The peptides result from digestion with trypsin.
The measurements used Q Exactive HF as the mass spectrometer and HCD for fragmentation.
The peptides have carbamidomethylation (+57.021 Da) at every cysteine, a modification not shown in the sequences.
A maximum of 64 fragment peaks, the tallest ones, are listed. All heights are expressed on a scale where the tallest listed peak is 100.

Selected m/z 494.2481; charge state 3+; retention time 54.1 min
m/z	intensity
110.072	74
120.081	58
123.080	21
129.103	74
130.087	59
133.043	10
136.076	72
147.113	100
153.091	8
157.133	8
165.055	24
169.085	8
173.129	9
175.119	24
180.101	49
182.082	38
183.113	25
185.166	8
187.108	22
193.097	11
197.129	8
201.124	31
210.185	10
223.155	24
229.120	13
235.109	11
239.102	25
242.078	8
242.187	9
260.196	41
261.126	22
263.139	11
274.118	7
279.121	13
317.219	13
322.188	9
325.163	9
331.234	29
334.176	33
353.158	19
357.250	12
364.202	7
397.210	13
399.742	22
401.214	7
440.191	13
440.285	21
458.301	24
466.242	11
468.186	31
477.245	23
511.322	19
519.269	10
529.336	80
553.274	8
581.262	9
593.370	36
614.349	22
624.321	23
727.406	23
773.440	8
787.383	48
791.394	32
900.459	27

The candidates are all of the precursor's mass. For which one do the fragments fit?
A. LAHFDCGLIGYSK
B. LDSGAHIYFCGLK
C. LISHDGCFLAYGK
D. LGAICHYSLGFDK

B, sequence LDSGAHIYFCGLK. Compare the matched b and y ions: 3 for A, 10 for B, 1 for C and 1 for D.

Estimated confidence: almost certain
Peaks accounted for:
immonium H 110.072
immonium F 120.081
y1-H2O 129.103
y1-NH3 130.087
immonium C(cam) 133.043
immonium Y 136.076
y1 147.113
a2 201.124
b2 229.120
y2-H2O 242.187
y2 260.196
y3 317.219
int(AHI) 322.188
int(SGAH) 353.158
y4 477.245
y8++ 519.269
a6 553.274
b6 581.262
y5 624.321
y6 787.383
y7 900.459